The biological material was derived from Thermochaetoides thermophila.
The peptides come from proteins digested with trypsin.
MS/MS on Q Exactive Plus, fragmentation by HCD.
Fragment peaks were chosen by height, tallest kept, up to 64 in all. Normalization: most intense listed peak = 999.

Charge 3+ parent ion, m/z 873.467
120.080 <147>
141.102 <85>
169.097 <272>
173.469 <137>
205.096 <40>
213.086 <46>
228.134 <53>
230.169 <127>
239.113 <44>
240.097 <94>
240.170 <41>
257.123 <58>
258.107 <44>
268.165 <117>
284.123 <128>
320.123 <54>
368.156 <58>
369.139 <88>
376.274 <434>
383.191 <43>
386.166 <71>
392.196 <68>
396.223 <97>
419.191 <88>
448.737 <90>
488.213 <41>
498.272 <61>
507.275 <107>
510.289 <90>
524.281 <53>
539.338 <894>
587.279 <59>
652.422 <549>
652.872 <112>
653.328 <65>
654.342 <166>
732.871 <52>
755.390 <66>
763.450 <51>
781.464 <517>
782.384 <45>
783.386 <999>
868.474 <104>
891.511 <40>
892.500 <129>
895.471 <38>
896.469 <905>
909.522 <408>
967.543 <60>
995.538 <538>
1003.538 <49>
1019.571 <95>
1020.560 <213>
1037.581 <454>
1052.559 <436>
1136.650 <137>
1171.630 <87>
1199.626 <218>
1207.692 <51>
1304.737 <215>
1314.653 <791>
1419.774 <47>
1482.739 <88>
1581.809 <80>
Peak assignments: 120.080 imm. F; 141.102 int PA-28; 169.097 int PA; 205.096 int GF; 213.086 int DP; 228.134 int VQ; 230.169 tag ion; 240.097 int QE-18; 257.123 int QQ; 258.107 int QE; 268.165 int PAV; 284.123 int DPA; 320.123 int GFD; 368.156 int QQE-18; 376.274 y1; 383.191 int DPAV; 386.166 int QQE; 396.223 int PAVQ; 419.191 int VGFD; 507.275 b3; 510.289 y6-18^2; 524.281 int PAVQQ; 539.338 y2; 652.422 y3; 652.872 y9^2; 653.328 int PAVQQE; 654.342 b4; 755.390 a5; 763.450 y4-18; 781.464 y4; 783.386 b5; 868.474 a6; 891.511 y5-18; 892.500 y5-17; 896.469 b6; 909.522 y5; 967.543 a7; 995.538 b7; 1019.571 y6-18; 1020.560 y6-17; 1037.581 y6; 1052.559 b8; 1136.650 y7; 1171.630 a9; 1199.626 b9; 1207.692 y8; 1304.737 y9; 1314.653 b10; 1419.774 y10; 1482.739 b12; 1581.809 b13
Suggested sequence: [TMT6plex]-GGYFELVGFDPAVQQEIYK[TMT6plex]
Reliability: 0.99
Elemental formula: C118[13C]8H186N24[15N]2O34
Calculated mass: 2617.3834 Da
Cleavages seen: 16 of 18
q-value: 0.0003
Protein: Glutamate pyruvate transaminase (CTHT_0044020, G0S8Z8)